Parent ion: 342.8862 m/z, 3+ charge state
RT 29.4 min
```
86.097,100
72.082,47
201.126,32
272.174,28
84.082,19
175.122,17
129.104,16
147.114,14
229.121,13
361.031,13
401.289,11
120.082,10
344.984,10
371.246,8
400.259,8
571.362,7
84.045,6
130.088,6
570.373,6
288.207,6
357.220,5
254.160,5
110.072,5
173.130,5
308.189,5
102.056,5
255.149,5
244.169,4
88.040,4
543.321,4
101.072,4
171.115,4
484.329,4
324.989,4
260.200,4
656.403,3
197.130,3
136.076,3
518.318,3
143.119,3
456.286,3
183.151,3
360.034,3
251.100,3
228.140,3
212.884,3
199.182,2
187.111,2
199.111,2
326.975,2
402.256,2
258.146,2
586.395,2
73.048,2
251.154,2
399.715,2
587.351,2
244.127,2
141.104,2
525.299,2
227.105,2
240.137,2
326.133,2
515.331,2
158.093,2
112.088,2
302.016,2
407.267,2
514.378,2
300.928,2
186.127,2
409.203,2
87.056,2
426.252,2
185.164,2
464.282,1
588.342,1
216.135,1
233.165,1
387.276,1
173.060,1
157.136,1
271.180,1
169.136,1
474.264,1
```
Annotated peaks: 72.082 imm. V | 84.082 imm. K-NH3 | 86.097 imm. L/I | 88.040 imm. D | 112.088 imm. R-NH3 | 158.093 y1-NH3 | 169.136 int(VP-CO) | 173.130 int(SL-CO) | 175.122 y1 | 186.127 y3++ | 187.111 int(VS) | 197.130 int(VP) | 201.126 int(SL) | 216.135 a2 | 227.105 b2-NH3 | 229.121 int(DI) | 244.127 b2 | 255.149 y2-NH3 | 272.174 y2 | 357.220 b3 | 371.246 y3 | 456.286 b4 | 484.329 y4 | 525.299 b5-H2O | 543.321 b5 | 571.362 y5 | 656.403 b6
Putative peptide: KDIVSLVPR [confident]
Error: +13.1 ppm
Share of listed intensity explained: 60%
Cleavages seen: 7 of 8
Protein match: Fatty acid CoA ligase Acsl3 (ACSL3, O95573)
Position in protein: 222-230
Peptide ends: one end was not made by the enzyme
Residues whose order the peaks leave open: K1-D2

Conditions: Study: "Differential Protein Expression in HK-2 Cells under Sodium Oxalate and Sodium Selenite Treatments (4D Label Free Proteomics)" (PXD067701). organism=Homo sapiens. The protease used was trypsin. MS/MS on Q Exactive, fragmentation by HCD.